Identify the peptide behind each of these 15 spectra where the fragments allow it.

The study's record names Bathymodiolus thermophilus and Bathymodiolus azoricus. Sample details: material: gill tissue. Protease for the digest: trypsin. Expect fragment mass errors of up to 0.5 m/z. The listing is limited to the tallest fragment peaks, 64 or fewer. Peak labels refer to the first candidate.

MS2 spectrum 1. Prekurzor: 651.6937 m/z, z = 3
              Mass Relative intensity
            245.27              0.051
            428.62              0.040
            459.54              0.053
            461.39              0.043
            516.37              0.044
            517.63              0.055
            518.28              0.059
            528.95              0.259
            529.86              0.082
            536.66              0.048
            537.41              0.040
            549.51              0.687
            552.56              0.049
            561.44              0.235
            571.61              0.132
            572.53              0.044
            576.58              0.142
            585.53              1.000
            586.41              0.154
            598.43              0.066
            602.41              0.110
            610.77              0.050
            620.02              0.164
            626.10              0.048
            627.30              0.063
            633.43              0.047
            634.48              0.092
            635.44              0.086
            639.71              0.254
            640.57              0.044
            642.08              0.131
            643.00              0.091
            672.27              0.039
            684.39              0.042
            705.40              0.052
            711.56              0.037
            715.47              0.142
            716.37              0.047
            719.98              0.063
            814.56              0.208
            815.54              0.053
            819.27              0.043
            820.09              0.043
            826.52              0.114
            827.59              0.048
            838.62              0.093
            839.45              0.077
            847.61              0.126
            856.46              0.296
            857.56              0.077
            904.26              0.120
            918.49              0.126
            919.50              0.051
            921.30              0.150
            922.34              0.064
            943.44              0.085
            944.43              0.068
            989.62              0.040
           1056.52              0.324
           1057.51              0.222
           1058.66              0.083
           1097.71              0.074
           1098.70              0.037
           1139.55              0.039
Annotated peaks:
m/z 549.51: y10(2+)
m/z 561.44: b12-H2O(2+)
m/z 602.41: y5
m/z 620.02: b13(2+)
m/z 715.47: y6
m/z 716.37: y6 13C
m/z 814.56: y7
m/z 815.54: y7 13C
m/z 847.61: b17(2+) or y17-H2O(2+)
m/z 856.46: b9 or y17(2+)
m/z 904.26: b18(2+) or y18-H2O(2+)
m/z 1097.71: y10
m/z 1098.70: y10 13C
m/z 1139.55: b12
Potential peptides: {"QIISNGGGEPSVVLNEVIK": "probable, 90%"}
Calculated monoisotopic mass: 1952.0579 Da

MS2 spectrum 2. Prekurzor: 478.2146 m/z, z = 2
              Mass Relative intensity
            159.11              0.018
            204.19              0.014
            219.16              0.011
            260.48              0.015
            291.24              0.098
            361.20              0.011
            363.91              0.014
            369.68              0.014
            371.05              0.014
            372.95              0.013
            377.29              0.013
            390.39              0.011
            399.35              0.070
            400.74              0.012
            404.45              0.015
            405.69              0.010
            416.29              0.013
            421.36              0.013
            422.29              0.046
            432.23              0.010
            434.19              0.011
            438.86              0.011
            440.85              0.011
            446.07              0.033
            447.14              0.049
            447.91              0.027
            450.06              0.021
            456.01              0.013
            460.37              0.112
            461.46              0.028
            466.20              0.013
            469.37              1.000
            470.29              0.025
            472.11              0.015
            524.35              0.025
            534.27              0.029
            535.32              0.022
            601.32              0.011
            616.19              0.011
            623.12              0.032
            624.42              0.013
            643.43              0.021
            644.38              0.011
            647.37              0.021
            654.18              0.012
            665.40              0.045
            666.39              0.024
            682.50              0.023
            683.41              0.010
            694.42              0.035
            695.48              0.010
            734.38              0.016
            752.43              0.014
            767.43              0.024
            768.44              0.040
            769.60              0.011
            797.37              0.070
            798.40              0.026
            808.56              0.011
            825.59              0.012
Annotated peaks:
m/z 291.24: y3
m/z 399.35: y7(2+)
m/z 422.29: y4
m/z 469.37: precursor-H2O(2+)
m/z 534.27: b5
m/z 647.37: b6-H2O
m/z 682.50: y6
m/z 683.41: y6 13C
m/z 797.37: y7
m/z 798.40: y7 13C
Potential peptides: {"GTDM[+15.9949]LMSGK": "confident, 99%"}
Calculated monoisotopic mass: 954.4151 Da

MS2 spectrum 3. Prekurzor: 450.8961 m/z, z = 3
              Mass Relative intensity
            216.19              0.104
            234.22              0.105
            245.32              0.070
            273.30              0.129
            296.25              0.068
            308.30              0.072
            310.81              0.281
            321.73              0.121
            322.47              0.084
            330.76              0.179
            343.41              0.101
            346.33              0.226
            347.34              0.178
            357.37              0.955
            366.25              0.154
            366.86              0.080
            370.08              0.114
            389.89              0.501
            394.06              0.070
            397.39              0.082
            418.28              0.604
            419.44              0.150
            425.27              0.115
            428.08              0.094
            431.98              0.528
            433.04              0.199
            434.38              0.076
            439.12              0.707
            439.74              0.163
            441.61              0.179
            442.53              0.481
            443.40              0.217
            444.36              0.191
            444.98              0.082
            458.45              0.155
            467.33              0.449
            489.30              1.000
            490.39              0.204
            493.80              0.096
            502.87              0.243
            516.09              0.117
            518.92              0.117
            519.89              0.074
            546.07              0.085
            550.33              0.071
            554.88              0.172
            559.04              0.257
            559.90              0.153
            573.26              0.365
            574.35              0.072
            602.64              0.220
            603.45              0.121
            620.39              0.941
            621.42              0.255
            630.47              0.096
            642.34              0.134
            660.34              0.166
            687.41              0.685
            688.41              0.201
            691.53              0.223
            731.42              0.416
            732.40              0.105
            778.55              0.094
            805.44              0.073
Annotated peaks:
m/z 216.19: a2 or y2-H2O
m/z 234.22: y2
m/z 245.32: y5(2+)
m/z 310.81: y6(2+)
m/z 330.76: b6(2+)
m/z 346.33: y7(2+)
m/z 357.37: b7-H2O(2+)
m/z 366.25: b7(2+)
m/z 389.89: y8(2+)
m/z 418.28: y4
m/z 419.44: y4 13C
m/z 425.27: b4-NH3
m/z 431.98: b8(2+)
m/z 444.98: precursor-H2O(3+)
m/z 467.33: b9(2+)
m/z 489.30: y5
m/z 490.39: y5 13C
m/z 502.87: b10(2+)
m/z 550.33: b11-H2O(2+)
m/z 573.26: b5
m/z 574.35: b5 13C
m/z 620.39: y6
m/z 621.42: y6 13C
m/z 642.34: b6-H2O
m/z 660.34: b6
m/z 731.42: b7
m/z 732.40: b7 13C
m/z 778.55: y8
Potential peptides: {"KDPTMSAMAALSK": "confident, 99%"}
Calculated monoisotopic mass: 1349.6683 Da

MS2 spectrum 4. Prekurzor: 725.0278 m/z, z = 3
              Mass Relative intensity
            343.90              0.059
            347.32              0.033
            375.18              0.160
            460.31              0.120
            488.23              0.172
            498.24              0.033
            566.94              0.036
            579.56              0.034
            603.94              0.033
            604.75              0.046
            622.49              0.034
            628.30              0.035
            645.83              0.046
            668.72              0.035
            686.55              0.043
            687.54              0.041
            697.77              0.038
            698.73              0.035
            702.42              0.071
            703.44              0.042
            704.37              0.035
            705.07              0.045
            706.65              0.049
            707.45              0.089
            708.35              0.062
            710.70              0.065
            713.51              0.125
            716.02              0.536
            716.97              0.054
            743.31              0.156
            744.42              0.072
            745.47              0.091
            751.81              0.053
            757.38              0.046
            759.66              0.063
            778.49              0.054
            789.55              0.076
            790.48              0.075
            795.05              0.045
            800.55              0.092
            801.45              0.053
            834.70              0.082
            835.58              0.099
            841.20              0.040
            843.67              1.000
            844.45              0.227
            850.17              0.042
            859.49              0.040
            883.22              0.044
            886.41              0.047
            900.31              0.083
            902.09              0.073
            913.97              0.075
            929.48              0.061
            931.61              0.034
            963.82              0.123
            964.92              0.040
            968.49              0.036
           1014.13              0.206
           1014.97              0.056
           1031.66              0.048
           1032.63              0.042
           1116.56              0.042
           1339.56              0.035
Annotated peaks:
m/z 347.32: y3
m/z 375.18: b3
m/z 460.31: a4
m/z 488.23: b4
m/z 686.55: y6
m/z 716.02: y12(2+)
m/z 743.31: b7
m/z 795.05: y14(2+)
m/z 800.55: y7
m/z 801.45: y7 13C
m/z 834.70: y15-H2O(2+)
m/z 843.67: y15(2+)
m/z 900.31: y16(2+)
m/z 913.97: b16(2+)
m/z 929.48: y8
m/z 963.82: b17(2+)
m/z 968.49: b9
m/z 1014.13: b18(2+)
Potential peptides: {"MGWLPSAPQFEENPLEVTK": "confident, 99%"}
Calculated monoisotopic mass: 2172.0561 Da

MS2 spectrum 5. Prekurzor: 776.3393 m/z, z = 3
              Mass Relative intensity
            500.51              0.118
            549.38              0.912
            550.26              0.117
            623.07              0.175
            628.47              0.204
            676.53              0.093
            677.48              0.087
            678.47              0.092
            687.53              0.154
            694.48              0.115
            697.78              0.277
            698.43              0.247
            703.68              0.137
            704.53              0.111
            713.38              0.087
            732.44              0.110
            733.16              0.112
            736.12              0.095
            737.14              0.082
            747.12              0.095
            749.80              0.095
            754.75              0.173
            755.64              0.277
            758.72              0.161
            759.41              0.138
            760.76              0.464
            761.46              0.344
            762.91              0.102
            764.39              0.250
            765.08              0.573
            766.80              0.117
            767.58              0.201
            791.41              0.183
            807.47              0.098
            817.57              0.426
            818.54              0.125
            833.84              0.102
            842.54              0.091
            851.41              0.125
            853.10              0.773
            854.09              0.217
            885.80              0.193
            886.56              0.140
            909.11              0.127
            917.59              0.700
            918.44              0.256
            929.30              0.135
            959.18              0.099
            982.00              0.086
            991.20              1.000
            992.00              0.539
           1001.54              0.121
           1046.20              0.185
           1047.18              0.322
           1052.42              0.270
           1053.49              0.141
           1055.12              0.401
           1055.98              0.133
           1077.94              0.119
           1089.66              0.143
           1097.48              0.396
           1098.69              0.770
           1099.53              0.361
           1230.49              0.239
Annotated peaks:
m/z 549.38: y9(2+)
m/z 623.07: y10(2+) or b5
m/z 687.53: y11(2+)
m/z 694.48: b6
m/z 760.76: y12(2+)
m/z 807.47: b7
m/z 817.57: y13(2+)
m/z 853.10: y14(2+)
m/z 917.59: y15(2+)
m/z 991.20: y16(2+)
m/z 1055.12: y17(2+)
m/z 1097.48: y9
m/z 1098.69: y18(2+)
m/z 1230.49: b10
Potential peptides: {"MSQFEALM[+15.9949]EM[+15.9949]PPFEDHVEK": "confident, 99%"}
Calculated monoisotopic mass: 2325.9956 Da

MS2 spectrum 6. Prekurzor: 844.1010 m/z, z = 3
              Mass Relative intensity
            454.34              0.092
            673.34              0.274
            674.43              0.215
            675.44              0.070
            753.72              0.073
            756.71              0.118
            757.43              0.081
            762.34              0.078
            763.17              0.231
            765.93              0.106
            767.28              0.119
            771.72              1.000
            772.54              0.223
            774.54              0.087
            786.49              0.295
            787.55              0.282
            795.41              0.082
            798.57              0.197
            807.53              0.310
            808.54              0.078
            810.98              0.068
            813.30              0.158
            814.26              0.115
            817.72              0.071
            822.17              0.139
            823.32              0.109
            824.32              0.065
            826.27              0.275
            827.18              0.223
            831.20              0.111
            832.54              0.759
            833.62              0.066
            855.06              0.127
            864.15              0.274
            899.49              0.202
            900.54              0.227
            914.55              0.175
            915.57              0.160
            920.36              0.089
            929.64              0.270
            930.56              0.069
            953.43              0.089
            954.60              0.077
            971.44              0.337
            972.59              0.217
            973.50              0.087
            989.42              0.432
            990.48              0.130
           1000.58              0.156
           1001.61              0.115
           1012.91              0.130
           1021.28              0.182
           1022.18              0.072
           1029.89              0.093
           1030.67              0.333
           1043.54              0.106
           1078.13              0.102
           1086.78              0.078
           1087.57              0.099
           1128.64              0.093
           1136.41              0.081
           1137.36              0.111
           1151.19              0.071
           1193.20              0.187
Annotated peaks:
m/z 454.34: b5-H2O
m/z 673.34: y6
m/z 762.34: y14-H2O(2+)
m/z 765.93: b15(2+)
m/z 771.72: y14(2+)
m/z 786.49: y7
m/z 807.53: b16-H2O(2+)
m/z 822.17: y15(2+)
m/z 831.20: b8
m/z 899.49: y8
m/z 929.64: b18(2+)
m/z 971.44: b10-H2O
m/z 989.42: b10
m/z 990.48: b10 13C
m/z 1000.58: y9
m/z 1001.61: y9 13C
m/z 1029.89: y19(2+)
m/z 1086.78: y20(2+)
m/z 1137.36: y21(2+)
Potential peptides: {"GSLTIDDEGTPTQNTTLIENGILK": "confident, 99%"}
Calculated monoisotopic mass: 2529.2810 Da

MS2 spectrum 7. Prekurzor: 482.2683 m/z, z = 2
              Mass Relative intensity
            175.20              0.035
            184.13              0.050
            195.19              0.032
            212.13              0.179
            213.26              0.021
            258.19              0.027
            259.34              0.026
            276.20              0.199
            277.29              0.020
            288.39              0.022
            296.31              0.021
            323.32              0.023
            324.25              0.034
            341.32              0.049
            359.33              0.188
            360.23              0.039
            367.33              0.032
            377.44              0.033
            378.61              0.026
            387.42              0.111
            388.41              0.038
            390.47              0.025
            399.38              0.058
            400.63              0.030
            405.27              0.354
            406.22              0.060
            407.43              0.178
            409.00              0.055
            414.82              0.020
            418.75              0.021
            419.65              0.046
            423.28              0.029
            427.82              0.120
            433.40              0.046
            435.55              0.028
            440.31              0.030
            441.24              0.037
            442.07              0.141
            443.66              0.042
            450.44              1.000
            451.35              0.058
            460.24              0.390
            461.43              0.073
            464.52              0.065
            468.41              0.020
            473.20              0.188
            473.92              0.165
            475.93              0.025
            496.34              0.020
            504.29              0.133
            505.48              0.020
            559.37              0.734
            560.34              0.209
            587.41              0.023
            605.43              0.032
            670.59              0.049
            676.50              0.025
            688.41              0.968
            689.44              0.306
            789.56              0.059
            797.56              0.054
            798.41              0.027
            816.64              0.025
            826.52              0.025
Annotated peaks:
m/z 175.20: y1
m/z 258.19: b2-H2O
m/z 276.20: b2
m/z 288.39: y2
m/z 341.32: y3-H2O
m/z 359.33: y3
m/z 360.23: y3 13C
m/z 405.27: b3
m/z 406.22: b3 13C
m/z 460.24: y4
m/z 461.43: y4 13C
m/z 473.20: precursor-H2O(2+)
m/z 504.29: b4
m/z 505.48: b4 13C
m/z 559.37: y5
m/z 560.34: y5 13C
m/z 587.41: b5-H2O
m/z 605.43: b5
m/z 676.50: b6
m/z 688.41: y6
m/z 689.44: y6 13C
m/z 789.56: b7
m/z 816.64: y7
Potential peptides: {"M[+15.9949]KEVTALR": "confident, 99%"}
Calculated monoisotopic mass: 962.5219 Da

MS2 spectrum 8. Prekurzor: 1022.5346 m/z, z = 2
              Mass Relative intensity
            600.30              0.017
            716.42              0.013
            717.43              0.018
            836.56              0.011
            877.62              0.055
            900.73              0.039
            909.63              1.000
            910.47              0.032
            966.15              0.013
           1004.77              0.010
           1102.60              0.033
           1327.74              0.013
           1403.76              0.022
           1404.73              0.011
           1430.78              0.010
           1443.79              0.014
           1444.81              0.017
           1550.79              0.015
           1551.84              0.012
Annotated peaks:
m/z 717.43: y6
m/z 900.73: y17-H2O(2+)
m/z 909.63: y17(2+)
m/z 1102.60: y10
m/z 1327.74: b13
m/z 1403.76: y13
m/z 1404.73: y13 13C
Potential peptides: {"ILPGIM[+15.9949]GEDSGQLTLDQLK": "probable, 90%"}
Calculated monoisotopic mass: 2043.0558 Da

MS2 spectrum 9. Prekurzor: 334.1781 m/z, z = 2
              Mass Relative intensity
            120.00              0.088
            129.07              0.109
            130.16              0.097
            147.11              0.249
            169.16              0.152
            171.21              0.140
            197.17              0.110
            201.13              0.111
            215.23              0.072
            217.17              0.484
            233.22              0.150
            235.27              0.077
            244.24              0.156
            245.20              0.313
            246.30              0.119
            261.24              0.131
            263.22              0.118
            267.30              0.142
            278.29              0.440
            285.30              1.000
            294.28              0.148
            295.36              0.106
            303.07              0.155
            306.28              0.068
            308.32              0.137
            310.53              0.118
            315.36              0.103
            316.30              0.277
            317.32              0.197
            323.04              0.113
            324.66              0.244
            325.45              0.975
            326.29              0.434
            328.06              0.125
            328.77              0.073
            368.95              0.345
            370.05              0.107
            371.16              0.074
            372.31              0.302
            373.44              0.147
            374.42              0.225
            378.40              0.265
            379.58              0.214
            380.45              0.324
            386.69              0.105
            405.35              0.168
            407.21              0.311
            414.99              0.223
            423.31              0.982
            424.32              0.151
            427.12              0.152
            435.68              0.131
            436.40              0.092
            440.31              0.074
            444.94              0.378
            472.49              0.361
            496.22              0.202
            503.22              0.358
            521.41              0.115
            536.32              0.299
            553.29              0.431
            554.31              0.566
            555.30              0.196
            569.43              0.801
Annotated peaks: nothing assigned
Potential peptides: unassigned

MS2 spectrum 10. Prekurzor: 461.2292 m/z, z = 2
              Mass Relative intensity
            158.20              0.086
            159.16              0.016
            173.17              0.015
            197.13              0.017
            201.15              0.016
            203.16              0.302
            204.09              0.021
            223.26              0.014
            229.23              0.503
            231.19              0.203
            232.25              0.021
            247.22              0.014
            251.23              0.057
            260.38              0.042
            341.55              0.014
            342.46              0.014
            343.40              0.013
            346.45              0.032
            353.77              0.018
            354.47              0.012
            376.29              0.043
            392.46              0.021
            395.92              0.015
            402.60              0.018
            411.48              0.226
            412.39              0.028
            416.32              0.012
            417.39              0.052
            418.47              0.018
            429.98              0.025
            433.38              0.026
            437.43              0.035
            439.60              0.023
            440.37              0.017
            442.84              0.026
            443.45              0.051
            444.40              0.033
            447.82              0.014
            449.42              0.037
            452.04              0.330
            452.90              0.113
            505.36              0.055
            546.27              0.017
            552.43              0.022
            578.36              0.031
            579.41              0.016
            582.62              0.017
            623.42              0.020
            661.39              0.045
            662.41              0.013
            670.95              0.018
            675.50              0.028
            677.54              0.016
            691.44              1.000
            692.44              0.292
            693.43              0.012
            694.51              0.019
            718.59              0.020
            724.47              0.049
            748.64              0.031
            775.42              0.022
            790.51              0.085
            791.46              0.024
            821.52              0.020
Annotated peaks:
m/z 203.16: a2
m/z 231.19: b2
m/z 346.45: y5(2+)
m/z 376.29: y3
m/z 417.39: b3
m/z 418.47: b3 13C
m/z 452.04: precursor-H2O(2+)
m/z 505.36: y4
m/z 691.44: y5
m/z 692.44: y5 13C
m/z 775.42: b6
m/z 790.51: y6
m/z 791.46: y6 13C
Potential peptides: {"MVWETQK": "likely, 65%", "anything else": "unlikely, 35%"}

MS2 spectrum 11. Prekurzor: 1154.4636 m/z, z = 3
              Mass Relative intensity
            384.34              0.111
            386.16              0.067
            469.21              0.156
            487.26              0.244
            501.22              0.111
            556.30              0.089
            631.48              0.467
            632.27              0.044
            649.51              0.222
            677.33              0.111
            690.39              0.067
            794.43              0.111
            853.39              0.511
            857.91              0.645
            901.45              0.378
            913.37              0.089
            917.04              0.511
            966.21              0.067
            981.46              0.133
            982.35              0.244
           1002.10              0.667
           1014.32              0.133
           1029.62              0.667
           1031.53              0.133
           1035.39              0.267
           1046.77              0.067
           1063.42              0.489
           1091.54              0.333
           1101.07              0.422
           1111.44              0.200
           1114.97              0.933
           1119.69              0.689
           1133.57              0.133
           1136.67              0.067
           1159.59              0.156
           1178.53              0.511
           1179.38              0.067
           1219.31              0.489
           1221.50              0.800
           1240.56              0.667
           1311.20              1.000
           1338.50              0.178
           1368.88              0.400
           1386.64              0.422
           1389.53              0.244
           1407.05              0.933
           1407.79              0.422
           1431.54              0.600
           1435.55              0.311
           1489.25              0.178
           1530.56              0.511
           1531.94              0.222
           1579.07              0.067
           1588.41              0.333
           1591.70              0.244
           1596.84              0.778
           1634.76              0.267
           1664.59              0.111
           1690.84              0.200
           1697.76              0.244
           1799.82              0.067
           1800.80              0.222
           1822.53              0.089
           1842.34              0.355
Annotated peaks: nothing assigned
Potential peptides: unassigned

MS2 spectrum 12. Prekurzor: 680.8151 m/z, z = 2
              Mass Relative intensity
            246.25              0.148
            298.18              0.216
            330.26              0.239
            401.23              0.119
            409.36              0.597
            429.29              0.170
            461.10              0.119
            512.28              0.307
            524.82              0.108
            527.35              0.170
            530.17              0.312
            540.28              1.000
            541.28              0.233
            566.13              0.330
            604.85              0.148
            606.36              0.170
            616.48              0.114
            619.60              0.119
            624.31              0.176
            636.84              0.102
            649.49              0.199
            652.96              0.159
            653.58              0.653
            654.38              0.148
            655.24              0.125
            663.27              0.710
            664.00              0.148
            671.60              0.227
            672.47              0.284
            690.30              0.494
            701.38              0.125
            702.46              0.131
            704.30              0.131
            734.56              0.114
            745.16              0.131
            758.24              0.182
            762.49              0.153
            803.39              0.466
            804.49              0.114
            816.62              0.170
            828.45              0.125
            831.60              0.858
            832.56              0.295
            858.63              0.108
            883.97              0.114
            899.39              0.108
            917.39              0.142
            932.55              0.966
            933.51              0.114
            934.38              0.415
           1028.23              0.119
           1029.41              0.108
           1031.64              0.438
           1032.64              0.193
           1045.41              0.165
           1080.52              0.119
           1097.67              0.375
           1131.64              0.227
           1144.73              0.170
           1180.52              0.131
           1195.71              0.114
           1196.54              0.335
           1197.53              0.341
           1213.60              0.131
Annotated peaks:
m/z 246.25: y2
m/z 298.18: b2-H2O
m/z 409.36: y3
m/z 527.35: b4-H2O
m/z 540.28: y4
m/z 541.28: y4 13C
m/z 616.48: y9(2+)
m/z 653.58: y5
m/z 654.38: y5 13C
m/z 690.30: b5-H2O
m/z 803.39: b6-H2O
m/z 804.49: b6-H2O 13C
m/z 816.62: y6
m/z 934.38: b7-H2O
m/z 1045.41: y8
m/z 1196.54: b9-H2O
Potential peptides: {"EWDNYLMYVK": "confident, 99%"}
Calculated monoisotopic mass: 1359.6169 Da

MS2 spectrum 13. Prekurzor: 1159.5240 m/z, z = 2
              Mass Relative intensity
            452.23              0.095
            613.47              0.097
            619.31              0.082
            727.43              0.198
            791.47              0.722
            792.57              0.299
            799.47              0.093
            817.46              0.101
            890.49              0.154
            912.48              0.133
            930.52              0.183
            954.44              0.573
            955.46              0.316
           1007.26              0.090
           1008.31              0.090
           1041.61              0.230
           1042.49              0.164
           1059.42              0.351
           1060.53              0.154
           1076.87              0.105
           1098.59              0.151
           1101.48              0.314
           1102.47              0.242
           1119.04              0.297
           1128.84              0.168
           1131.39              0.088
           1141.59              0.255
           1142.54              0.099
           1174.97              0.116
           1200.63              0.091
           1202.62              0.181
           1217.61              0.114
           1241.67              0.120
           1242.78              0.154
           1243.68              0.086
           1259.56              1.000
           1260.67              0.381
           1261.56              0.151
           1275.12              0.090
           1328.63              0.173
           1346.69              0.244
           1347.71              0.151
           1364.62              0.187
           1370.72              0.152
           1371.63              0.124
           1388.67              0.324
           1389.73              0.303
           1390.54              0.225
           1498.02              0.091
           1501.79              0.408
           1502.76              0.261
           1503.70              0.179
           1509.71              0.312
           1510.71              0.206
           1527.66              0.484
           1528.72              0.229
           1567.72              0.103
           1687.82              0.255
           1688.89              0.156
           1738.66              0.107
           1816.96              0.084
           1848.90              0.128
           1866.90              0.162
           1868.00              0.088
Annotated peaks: nothing assigned
Potential peptides: unassigned

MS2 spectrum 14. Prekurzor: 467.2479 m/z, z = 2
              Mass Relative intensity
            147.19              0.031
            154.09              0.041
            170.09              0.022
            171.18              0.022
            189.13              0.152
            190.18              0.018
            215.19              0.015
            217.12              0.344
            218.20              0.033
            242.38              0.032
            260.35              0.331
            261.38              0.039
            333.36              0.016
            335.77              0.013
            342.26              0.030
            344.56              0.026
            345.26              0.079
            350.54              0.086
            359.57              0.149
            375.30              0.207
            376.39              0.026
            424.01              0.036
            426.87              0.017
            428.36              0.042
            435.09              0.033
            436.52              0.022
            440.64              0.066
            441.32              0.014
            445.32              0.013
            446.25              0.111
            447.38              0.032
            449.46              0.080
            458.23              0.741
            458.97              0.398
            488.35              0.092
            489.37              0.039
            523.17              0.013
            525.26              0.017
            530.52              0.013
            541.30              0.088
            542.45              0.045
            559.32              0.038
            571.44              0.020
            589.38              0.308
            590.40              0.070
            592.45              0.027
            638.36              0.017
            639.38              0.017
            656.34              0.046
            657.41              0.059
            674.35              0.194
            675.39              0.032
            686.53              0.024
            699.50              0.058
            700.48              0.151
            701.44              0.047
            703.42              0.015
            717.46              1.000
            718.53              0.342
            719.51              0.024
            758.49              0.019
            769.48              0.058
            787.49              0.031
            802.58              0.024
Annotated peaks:
m/z 147.19: y1
m/z 189.13: a2
m/z 217.12: b2
m/z 260.35: y2
m/z 345.26: b3
m/z 350.54: y6-H2O(2+)
m/z 359.57: y6(2+)
m/z 375.30: y3
m/z 376.39: y3 13C
m/z 446.25: b4
m/z 447.38: b4 13C
m/z 458.23: precursor-H2O(2+)
m/z 488.35: y4
m/z 489.37: y4 13C
m/z 541.30: b5-H2O
m/z 559.32: b5
m/z 571.44: y5-H2O
m/z 589.38: y5
m/z 590.40: y5 13C
m/z 656.34: b6-H2O
m/z 657.41: b6-NH3
m/z 674.35: b6
m/z 675.39: b6 13C
m/z 699.50: y6-H2O
m/z 700.48: y6-NH3
m/z 701.44: y6-NH3 13C
m/z 717.46: y6
m/z 718.53: y6 13C
m/z 769.48: b7-H2O
m/z 787.49: b7
Potential peptides: {"SEQTIDLK": "probable, 95%"}
Calculated monoisotopic mass: 932.4815 Da

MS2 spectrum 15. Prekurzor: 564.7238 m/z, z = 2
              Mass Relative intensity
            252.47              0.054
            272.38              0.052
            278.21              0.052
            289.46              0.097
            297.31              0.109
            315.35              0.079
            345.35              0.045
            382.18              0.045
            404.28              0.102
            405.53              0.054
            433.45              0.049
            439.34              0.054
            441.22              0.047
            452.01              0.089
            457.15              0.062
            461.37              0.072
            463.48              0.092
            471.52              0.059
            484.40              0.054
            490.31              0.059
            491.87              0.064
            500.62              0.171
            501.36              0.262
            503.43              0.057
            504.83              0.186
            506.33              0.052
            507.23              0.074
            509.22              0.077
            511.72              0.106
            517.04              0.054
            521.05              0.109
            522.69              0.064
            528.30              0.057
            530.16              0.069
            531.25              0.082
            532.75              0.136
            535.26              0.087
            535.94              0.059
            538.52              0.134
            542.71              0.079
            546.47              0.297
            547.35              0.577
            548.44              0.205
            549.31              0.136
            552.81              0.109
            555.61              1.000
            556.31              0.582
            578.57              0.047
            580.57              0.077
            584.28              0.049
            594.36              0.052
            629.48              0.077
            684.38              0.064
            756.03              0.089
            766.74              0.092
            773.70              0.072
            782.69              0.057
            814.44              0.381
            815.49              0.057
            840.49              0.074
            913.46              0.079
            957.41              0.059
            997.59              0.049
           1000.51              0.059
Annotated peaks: nothing assigned
Potential peptides: unidentified